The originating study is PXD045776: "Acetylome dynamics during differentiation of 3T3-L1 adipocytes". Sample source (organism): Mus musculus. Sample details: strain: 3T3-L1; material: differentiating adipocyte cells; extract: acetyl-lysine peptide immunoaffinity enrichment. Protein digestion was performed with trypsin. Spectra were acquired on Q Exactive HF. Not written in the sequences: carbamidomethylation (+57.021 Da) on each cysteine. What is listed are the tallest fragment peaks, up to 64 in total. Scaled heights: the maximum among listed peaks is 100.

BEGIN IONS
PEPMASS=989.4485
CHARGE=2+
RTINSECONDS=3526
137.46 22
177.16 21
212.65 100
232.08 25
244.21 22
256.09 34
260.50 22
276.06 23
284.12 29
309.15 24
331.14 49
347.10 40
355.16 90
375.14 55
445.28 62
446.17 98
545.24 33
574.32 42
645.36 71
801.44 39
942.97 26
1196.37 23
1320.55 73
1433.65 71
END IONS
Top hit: VDCAVLDCEDGVAENK(+56.03)K
Estimated confidence: very likely
PTMs: propionylation on K16 | Calculated monoisotopic mass: 1976.8819 Da | Bonds covered: 8 of 16 | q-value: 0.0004 | Precursor neutral mass: 1976.882 Da | Residues whose order the peaks leave open: V1-C3, D7-D10, G11-V12, N15-K17
Peak identities:
- internal CA, 232.08
- internal DC, 276.06
- internal CAV, 331.14
- internal DCA, 347.10
- b3, 375.14
- y3, 445.28
- b4, 446.17
- b5, 545.24
- y4, 574.32
- y5, 645.36
- y7, 801.44
- y11, 1320.55
- y12, 1433.65